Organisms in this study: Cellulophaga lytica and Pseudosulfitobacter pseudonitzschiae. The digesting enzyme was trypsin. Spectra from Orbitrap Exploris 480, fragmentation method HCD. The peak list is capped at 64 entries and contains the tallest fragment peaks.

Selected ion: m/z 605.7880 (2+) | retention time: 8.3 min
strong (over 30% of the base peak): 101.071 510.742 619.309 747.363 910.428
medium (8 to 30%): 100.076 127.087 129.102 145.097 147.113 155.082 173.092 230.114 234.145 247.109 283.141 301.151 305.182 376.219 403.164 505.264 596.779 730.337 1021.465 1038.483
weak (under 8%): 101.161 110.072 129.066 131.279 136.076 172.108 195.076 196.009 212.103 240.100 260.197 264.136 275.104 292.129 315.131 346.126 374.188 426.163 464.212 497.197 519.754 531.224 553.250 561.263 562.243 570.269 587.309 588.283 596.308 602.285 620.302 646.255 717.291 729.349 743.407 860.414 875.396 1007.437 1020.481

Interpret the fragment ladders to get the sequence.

Neutral mass 1209.561 Da (precursor m/z 605.7880, 2+).

y ions in order from the C-terminus, measured from water plus a proton (19.018):
y1 147.113: +128.095 = K
y2 234.145: +87.032 = S
y3 305.182: +71.037 = A
y4 376.219: +71.037 = A
y5 505.264: +129.045 = E
y6 619.309: +114.045 = N
y7 747.363: +128.054 = Q
y8 910.428: +163.065 = Y
y9 1038.483: +128.055 = Q
From: last y ion; to: whole peptide (MH+); difference: 172.09 = a gap (could be A + T, in either order)

Here is the b series, read from the N-terminus and starting from a proton (1.007):
b2 173.092: +172.085 = a gap (could be A + T, in either order)
b3 301.151: +128.059 = Q
b4 464.212: +163.061 = Y

So far the sequence reads [gap 172.085]QYQNEAASK, with masses in place of the unread parts.

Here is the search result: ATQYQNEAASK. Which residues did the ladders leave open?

The gap of 172.085 is AT, calculated 172.085.
Whole peptide: calculated 1209.563 Da, measured 1209.561.

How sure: almost certain
Fragment annotation:
101.071,imm(Q)
129.102,y1-H2O
136.076,imm(Y)
145.097,a2
147.113,y1
155.082,b2-H2O
173.092,b2
212.103,int. TQ-H2O
230.114,int. TQ
234.145,y2
264.136,int. QY-CO
283.141,b3-H2O
292.129,int. QY
301.151,b3
305.182,y3
315.131,int. NEA
374.188,y7^2+
376.219,y4
464.212,b4
505.264,y5
510.742,y9-H2O^2+
519.754,y9^2+
561.263,y10-H2O^2+
570.269,y10^2+
596.779,prec-H2O^2+
602.285,y6-NH3
619.309,y6
729.349,y7-H2O
730.337,y7-NH3
747.363,y7
910.428,y8
1020.481,y9-H2O
1021.465,y9-NH3
1038.483,y9